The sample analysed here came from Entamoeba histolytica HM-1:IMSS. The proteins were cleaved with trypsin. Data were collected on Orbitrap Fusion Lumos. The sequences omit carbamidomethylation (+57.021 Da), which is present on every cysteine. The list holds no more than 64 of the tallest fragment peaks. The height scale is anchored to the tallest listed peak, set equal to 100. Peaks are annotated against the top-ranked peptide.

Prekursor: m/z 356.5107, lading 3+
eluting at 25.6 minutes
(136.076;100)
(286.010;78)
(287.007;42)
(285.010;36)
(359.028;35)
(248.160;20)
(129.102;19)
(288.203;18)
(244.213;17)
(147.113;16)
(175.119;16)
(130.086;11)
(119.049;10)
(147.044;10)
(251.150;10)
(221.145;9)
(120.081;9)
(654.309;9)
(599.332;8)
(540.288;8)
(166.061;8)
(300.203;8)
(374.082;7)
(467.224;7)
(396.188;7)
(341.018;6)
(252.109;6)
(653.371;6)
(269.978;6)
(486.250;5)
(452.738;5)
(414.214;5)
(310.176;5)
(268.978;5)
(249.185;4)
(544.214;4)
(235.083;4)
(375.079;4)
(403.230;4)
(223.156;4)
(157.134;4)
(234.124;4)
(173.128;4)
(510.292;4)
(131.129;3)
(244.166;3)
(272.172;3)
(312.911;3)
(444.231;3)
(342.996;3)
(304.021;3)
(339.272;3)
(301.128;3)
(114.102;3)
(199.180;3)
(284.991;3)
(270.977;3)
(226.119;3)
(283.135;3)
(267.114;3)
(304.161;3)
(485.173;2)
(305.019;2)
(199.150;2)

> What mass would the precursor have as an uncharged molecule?
It is 1066.510 Da, since (m/z − 1.00728) × 3 gives that value.

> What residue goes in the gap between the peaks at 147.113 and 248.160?
A difference of 101.047 is observed; it matches threonine (T), residue mass 101.048.

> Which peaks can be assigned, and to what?
y(1) 147.113
y(2) 248.160
y(5) 654.309
y(6)++ 396.188
b(3) 414.214
y(1)-H2O 129.102
y(1)-NH3 130.086
HYQD internal 544.214
Y immonium 136.076

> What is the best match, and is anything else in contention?
#1 YIHYQDTK, probability 0.99

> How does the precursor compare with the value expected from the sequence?
That is an error of +1.8 ppm, since the calculated m/z is 356.5101.

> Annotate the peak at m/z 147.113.
The peak at m/z 147.113 is the ion y(1), which here means the last residue (K), charge 1+.

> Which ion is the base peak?
Assignment for m/z 136.076: Y immonium, i.e. the immonium ion of tyrosine.

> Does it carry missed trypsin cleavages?
No.